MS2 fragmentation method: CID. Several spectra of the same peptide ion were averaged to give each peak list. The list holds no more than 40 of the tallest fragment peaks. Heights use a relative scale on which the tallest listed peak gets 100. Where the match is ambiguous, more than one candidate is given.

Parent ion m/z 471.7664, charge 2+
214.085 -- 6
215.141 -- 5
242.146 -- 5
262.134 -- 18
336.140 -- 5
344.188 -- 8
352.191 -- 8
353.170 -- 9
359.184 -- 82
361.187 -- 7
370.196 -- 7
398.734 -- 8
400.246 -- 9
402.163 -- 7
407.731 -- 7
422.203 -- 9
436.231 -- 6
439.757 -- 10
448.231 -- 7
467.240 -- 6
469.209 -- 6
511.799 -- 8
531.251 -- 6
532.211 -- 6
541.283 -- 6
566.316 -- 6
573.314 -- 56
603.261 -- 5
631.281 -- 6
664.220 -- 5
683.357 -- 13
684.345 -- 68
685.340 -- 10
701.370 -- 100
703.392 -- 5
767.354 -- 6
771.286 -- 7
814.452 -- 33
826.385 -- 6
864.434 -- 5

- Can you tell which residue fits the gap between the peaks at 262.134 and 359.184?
  The spacing comes out at 97.050. That corresponds to proline (P), residue mass 97.053.

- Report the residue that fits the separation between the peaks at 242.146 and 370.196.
  Delta = 128.050; match: glutamine (Q) (residue mass 128.059).

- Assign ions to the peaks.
  701.370 (y6), 359.184 (y3), 684.345 (y6-NH3), 573.314 (y5), 814.452 (y7), 262.134 (y2), 683.357 (y6-H2O), 685.340 (y6-NH3 isotope), 353.170 (b4-NH3), 352.191 (b4-H2O), 407.731 (y7++), 370.196 (b4), 566.316 (b6-H2O), 242.146 (b3)

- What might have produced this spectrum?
  1) GAIQTLPDK - firm, 99%